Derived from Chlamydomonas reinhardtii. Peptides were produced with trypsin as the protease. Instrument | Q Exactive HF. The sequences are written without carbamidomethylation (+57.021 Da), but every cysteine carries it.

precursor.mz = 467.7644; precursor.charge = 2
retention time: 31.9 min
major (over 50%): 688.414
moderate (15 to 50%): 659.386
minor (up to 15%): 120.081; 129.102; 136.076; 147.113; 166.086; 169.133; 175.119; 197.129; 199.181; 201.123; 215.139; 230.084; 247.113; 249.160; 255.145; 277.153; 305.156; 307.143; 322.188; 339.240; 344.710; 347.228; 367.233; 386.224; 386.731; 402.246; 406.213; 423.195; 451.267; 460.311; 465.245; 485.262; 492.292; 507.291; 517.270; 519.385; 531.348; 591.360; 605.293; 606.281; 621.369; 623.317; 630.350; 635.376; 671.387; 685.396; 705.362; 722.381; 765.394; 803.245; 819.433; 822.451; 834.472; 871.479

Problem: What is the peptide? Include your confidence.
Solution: VM[Oxidation]PVGLFR
ID confidence: 95%

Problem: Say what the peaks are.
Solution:
- immonium F, 120.081
- int PV-CO, 169.133
- y1, 175.119
- int PV, 197.129
- b2, 247.113
- y2, 322.188
- y6++, 344.710
- int PVGL, 367.233
- y4, 492.292
- y5, 591.360
- y6-NH3, 671.387
- y6, 688.414